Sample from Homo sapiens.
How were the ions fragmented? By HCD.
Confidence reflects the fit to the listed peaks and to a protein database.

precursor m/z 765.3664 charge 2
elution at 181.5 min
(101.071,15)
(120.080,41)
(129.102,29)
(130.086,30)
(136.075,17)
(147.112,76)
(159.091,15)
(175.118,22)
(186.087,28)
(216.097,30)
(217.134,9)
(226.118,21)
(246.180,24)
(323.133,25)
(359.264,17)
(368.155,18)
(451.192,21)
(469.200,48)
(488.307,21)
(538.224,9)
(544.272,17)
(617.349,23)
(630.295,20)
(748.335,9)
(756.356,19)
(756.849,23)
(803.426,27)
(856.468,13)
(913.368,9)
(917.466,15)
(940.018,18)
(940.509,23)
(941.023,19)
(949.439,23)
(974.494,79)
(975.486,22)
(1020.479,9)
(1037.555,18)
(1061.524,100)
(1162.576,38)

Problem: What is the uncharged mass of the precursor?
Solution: 1528.718 Da. Working: subtract the proton mass 1.00728 from the m/z, then multiply by 2.

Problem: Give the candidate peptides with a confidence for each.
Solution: [Gln->pyro-Glu]-QAANTSGNWEELVK
Certainty: firm, 99%

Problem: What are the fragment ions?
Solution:
y9: 1061.524
y8: 974.494
y1: 147.112
b5: 469.200
y10: 1162.576
y1-NH3: 130.086
int(NT): 216.097
y1-H2O: 129.102
int(AN): 186.087
y6: 803.426
y2: 246.180
precursor-NH3++: 756.849
y5: 617.349
a3: 226.118
y4: 488.307
b5-H2O: 451.192
y11-NH3++: 630.295
precursor-H2O++: 756.356
b4: 368.155
y3: 359.264
imm. W: 159.091
y7: 917.466
imm. Q: 101.071
b9: 913.368
b6-H2O: 538.224

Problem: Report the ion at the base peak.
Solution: At m/z 1061.524: y9, corresponding to the last 9 residues (SGNWEELVK), charge 1+.

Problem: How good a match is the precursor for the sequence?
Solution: The calculated value is m/z 765.3652, and the resulting error is +1.6 ppm.

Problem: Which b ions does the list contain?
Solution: b4, b5 and b9.